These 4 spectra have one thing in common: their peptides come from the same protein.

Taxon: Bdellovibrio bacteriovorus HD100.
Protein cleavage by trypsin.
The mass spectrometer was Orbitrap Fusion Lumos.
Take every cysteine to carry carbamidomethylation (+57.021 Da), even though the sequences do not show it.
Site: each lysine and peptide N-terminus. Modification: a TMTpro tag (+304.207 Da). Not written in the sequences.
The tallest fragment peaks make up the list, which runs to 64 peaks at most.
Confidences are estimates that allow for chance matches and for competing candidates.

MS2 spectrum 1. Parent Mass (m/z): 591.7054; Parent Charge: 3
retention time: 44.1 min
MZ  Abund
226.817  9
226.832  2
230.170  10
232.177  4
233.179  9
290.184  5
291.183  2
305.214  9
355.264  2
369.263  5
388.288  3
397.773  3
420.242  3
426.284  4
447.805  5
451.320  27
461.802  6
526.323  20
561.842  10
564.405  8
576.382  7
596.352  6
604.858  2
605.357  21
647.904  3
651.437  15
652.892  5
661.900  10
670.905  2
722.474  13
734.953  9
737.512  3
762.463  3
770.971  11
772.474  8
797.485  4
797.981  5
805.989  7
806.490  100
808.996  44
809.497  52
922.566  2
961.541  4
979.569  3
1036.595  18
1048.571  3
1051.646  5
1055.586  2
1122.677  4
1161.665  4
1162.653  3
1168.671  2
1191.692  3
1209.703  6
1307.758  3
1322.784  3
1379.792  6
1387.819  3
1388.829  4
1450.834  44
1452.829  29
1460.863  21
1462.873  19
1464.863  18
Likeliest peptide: KGGAEASIK
Reliability: secure, 99%
Other possibilities: none
Assigned peaks: 451.320 y1, 564.405 y2, 651.437 y3, 722.474 y4, 979.569 y7, 1036.595 y8, 737.512 b1, 369.263 b1^2, 397.773 b2^2, 426.284 b3^2, 461.802 b4^2, 1051.646 b5, 526.323 b5^2, 1122.677 b6, 561.842 b6^2, 1209.703 b7, 605.357 b7^2, 1322.784 b8, 661.900 b8^2, 1191.692 b7-18, 596.352 b7-18^2, 652.892 b8-18^2, 305.214 tag ion

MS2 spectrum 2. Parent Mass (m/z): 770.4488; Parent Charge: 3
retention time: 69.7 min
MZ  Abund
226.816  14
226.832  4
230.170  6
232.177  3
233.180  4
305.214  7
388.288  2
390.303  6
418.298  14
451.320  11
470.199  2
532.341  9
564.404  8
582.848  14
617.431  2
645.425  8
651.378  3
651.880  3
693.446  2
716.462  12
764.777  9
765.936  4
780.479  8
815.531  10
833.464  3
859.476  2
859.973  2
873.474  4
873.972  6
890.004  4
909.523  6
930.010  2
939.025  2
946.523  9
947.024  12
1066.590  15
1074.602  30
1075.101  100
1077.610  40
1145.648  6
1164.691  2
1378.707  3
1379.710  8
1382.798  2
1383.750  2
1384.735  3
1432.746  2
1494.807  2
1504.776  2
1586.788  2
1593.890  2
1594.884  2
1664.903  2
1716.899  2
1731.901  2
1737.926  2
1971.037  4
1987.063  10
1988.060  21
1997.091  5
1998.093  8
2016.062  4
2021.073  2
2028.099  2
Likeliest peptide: LNLAVTNDRVESELK
Reliability: secure, 99%
Other possibilities: none
Assigned peaks: 451.320 y1, 564.404 y2, 693.446 y3, 780.479 y4, 909.523 y5, 1164.691 y7, 582.848 y7^2, 1494.807 y10, 1593.890 y11, 1664.903 y12, 946.523 y14^2, 418.298 b1, 532.341 b2, 645.425 b3, 716.462 b4, 815.531 b5, 1145.648 b8, 651.378 b9^2, 873.474 b13^2, 930.010 b14^2, 1382.798 b10-18, 390.303 a1, 617.431 a3, 764.777 precursor-17^3, 305.214 tag ion, 651.880 b9^2 isotope, 873.972 b13^2 isotope, 947.024 y14^2 isotope, 1594.884 y11 isotope

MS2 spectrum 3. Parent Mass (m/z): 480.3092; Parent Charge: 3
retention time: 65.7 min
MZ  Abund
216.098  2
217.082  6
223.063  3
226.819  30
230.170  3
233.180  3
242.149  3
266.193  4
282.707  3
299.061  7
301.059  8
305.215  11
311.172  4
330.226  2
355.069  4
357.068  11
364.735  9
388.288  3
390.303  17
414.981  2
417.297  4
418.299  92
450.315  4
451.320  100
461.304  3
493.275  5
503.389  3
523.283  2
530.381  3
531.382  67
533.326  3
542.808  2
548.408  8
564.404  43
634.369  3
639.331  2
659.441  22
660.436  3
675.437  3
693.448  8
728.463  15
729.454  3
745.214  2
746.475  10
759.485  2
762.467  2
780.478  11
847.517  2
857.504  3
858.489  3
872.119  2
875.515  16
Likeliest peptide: ILQSEIK
Reliability: secure, 99%
Other possibilities: none
Assigned peaks: 451.320 y1, 564.404 y2, 282.707 y2^2, 693.448 y3, 780.478 y4, 418.299 b1, 531.382 b2, 659.441 b3, 746.475 b4, 875.515 b5, 675.437 y3-18, 762.467 y4-18, 728.463 b4-18, 729.454 b4-17, 857.504 b5-18, 858.489 b5-17, 390.303 a1, 503.389 a2, 847.517 a5, 216.098 QS internal, 217.082 SE internal, 242.149 LQ internal, 305.215 tag ion

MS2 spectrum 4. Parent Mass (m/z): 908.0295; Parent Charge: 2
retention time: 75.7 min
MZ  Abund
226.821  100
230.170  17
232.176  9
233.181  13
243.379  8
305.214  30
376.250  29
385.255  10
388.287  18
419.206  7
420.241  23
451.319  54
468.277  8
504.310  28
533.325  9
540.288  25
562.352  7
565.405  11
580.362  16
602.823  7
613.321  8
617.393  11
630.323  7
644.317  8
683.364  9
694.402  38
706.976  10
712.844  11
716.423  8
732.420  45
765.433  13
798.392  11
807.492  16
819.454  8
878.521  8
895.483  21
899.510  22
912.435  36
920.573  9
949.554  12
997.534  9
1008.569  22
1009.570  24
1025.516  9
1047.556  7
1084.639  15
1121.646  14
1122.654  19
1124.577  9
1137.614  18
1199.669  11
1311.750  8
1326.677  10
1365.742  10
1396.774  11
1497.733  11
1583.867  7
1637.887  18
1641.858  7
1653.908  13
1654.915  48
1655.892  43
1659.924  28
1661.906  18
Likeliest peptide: AQLDYLINEK
Reliability: secure, 99%
Other possibilities: none
Assigned peaks: 451.319 y1, 580.362 y2, 694.402 y3, 807.492 y4, 920.573 y5, 1311.750 y8, 376.250 b1, 504.310 b2, 617.393 b3, 732.420 b4, 895.483 b5, 1008.569 b6, 1121.646 b7, 562.352 y2-18, 899.510 precursor-17^2, 305.214 tag ion, 1009.570 b6 isotope, 1122.654 b7 isotope

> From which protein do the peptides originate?
Survival protein SurA (surA, Q6MRQ7).

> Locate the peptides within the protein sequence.
AQLDYLINEK (61-70), ILQSEIK (71-77), LNLAVTNDRVESELK (79-93), KGGAEASIK (178-186).

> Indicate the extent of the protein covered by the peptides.
Coverage 13% (41/307 residues).